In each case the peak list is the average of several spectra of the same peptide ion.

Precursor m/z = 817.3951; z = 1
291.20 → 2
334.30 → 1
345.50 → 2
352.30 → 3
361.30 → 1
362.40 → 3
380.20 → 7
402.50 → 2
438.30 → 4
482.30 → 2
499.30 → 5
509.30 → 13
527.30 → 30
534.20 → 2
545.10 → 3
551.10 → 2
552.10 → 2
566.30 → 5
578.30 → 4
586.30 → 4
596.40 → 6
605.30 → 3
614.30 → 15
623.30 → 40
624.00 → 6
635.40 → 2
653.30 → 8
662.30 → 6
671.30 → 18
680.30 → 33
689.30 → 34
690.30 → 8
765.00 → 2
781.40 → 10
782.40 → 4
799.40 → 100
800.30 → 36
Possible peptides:
1. HGGGAFSGK - 99%
Modifications: none | Formula: C35H52N12O11 | Matched intensity: 62% | Protein match: S-adenosylmethionine synthase (metK, P0A817) | Protein's organism: Escherichia coli | Residues the ladder does not order: G4-A5
Matched peaks:
438.30	y4
509.30	y5 or b6-H2O
527.30	b6
566.30	y6
614.30	b7
623.30	y7
653.30	b8-H2O
671.30	b8
680.30	y8
799.40	p-H2O

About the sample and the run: The sample was prepared from Escherichia coli. Fragmentation was carried out by CID. Fragment tolerance: 0.5 m/z.